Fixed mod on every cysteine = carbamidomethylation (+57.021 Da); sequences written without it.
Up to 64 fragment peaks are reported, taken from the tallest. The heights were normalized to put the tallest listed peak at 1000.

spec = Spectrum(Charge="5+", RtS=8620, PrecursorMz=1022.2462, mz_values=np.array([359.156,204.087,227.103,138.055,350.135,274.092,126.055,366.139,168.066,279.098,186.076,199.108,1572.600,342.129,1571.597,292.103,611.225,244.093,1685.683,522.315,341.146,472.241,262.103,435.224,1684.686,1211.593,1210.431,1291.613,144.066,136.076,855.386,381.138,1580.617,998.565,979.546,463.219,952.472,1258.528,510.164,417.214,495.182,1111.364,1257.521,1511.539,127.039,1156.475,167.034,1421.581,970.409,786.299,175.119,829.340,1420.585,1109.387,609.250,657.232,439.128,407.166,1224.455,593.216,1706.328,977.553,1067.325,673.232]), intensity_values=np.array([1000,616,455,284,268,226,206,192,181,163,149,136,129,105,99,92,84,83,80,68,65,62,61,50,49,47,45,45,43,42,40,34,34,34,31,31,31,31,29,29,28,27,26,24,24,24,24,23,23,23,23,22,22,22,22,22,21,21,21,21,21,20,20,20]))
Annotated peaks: no assignments
Candidates: none found
Precursor neutral mass: 5106.195 Da

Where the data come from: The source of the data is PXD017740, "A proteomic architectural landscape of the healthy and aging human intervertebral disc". Sample organism: Homo sapiens. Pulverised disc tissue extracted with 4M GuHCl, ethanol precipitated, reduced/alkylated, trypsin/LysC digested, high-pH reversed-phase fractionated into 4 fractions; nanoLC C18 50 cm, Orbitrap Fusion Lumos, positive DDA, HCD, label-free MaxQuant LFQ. The sample: material: intervertebral disc; extract: 4M guanidine hydrochloride extract, tryptic peptides; fraction: high pH reversed-phase fraction 2. The digestion used trypsin. The instrument was Orbitrap Fusion Lumos, and the fragmentation method was HCD.